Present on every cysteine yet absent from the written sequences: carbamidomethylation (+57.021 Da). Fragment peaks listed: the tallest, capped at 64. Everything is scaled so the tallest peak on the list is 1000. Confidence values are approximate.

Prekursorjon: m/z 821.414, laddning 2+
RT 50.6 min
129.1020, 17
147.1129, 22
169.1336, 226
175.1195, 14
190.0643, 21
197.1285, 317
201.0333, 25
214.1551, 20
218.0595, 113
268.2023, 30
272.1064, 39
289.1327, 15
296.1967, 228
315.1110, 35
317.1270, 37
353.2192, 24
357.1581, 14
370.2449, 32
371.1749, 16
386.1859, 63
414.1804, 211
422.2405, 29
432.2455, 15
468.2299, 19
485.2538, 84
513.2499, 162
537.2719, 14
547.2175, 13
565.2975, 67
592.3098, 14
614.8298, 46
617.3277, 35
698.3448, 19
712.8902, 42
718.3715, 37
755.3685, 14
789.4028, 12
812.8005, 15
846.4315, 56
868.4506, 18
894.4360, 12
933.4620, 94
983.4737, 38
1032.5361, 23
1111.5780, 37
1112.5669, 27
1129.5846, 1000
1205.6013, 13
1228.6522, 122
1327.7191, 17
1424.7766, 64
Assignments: 147.11: y1; 432.25: y4; 617.33: y6; 718.37: y7; 789.40: y8; 846.43: y9; 933.46: y10; 1032.54: y11; 1129.58: y12; 565.30: y12(2+); 1228.65: y13; 614.83: y13(2+); 1327.72: y14; 1424.78: y15; 712.89: y15(2+); 218.06: b2; 315.11: b3; 414.18: b4; 513.25: b5; 129.10: y1-H2O; 1111.58: y12-H2O; 1112.57: y12-NH3; 190.06: a2; 386.19: a4; 485.25: a5; 169.13: internal-PV-CO; 197.13: internal-PV; 296.20: internal-PVV; 357.16: internal-CPV
Peptide: GCPVVPVSGATGQGLDK [99%]
Modified residues: only the fixed ones
Chemical formula: C69H116N20O24S
Calculated monoisotopic mass: 1640.8192 Da
Bonds covered: 12 of 16
Protein: GTPase Der (der, A0ABX6EN24)
Residues: 343-359
Precursor neutral mass: 1640.813 Da

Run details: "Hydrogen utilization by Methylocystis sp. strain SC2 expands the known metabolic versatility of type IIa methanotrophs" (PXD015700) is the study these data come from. The sample was sourced from Methylocystis hydrogenophila. The proteins had been digested by trypsin. The mass spectrometer was Q Exactive.